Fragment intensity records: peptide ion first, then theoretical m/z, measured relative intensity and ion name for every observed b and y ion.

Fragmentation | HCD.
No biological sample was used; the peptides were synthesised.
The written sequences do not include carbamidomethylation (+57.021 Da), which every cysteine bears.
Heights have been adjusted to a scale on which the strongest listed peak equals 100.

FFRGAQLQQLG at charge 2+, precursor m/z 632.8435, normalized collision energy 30
189.123,47 = y2
295.144,4 = b2
317.182,18 = y3
354.185,17 = b6++
410.727,29 = b7++
445.241,4 = y4
451.245,14 = b3
474.756,70 = b8++
508.267,3 = b4
538.785,52 = b9++
558.325,2 = y5
579.304,18 = b5
595.327,16 = b10++
707.362,83 = b6
820.446,81 = b7
948.505,100 = b8
970.543,3 = y9
1076.564,64 = b9

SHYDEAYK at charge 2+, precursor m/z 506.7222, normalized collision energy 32
147.113,27 = y1
225.098,100 = b2
310.176,27 = y2
381.213,14 = y3
388.162,8 = b3
463.206,44 = y7++
503.188,7 = b4
510.256,13 = y4
625.283,18 = y5
632.231,17 = b5
703.268,29 = b6
788.346,73 = y6
866.332,7 = b7

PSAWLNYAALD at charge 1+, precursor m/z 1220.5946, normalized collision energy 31
185.092,8 = b2
256.129,94 = b3
442.208,100 = b4
555.293,83 = b5
669.336,52 = b6
832.399,54 = b7
903.436,27 = b8
974.473,24 = b9

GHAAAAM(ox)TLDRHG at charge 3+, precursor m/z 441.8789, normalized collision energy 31
185.103,7 = y3++
195.088,100 = b2
213.098,16 = y2
240.122,4 = b6++
266.125,32 = b3
299.159,10 = y5++
313.639,12 = b7++
337.162,12 = b4
349.683,10 = y6++
369.199,24 = y3
408.199,29 = b5
423.200,15 = y7++
458.719,15 = y8++
479.236,78 = b6
484.226,72 = y4
494.237,18 = y9++
529.756,12 = y10++
556.269,7 = b11++
565.275,19 = y11++
597.310,53 = y5
626.271,10 = b7
698.358,72 = y6
845.393,10 = y7
916.431,7 = y8

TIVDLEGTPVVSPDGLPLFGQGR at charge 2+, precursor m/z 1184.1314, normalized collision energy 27
175.119,2 = y1
215.139,10 = b2
232.140,8 = y2
314.207,3 = b3
360.199,2 = y3
417.220,18 = y4
429.234,15 = b4
542.318,10 = b5
564.289,10 = y5
671.361,10 = b6
677.373,2 = y6
728.383,8 = b7
769.920,9 = y15++
774.426,58 = y7
820.444,3 = y16++
829.430,31 = b8
887.510,3 = y8
926.483,1 = b9
944.531,20 = y9
970.018,2 = y19++
1025.551,6 = b10
1059.558,3 = y10
1124.620,7 = b11
1156.611,49 = y11
1211.652,4 = b12
1243.643,66 = y12
1342.711,22 = y13
1441.780,3 = y14
1538.833,100 = y15
1593.837,2 = b16
1639.880,5 = y16
1696.902,16 = y17
1825.944,6 = y18

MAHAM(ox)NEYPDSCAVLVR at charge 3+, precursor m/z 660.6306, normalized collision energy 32
175.119,20 = y1
274.187,7 = y2
336.633,6 = b6++
340.144,12 = b3
359.207,2 = y6++
387.271,21 = y3
401.155,22 = b7++
402.723,1 = y7++
411.181,13 = b4
482.686,3 = b8++
486.340,26 = y4
508.763,46 = y9++
557.377,35 = y5
558.216,14 = b5
590.295,3 = y10++
672.259,19 = b6
717.408,22 = y6
801.302,62 = b7
804.440,49 = y7
919.467,35 = y8
964.365,31 = b8
1016.519,100 = y9
1176.445,1 = b10
1179.583,3 = y10

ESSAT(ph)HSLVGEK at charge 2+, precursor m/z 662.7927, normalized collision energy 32
147.113,65 = y1
217.082,10 = b2
276.155,12 = y2
304.114,6 = b3
333.177,100 = y3
385.214,15 = y7++
432.245,41 = y4
511.239,8 = y9++
545.329,14 = y5
554.755,37 = y10++
598.271,33 = y11++
632.361,65 = y6
769.420,48 = y7
992.408,9 = b9
1108.503,7 = y10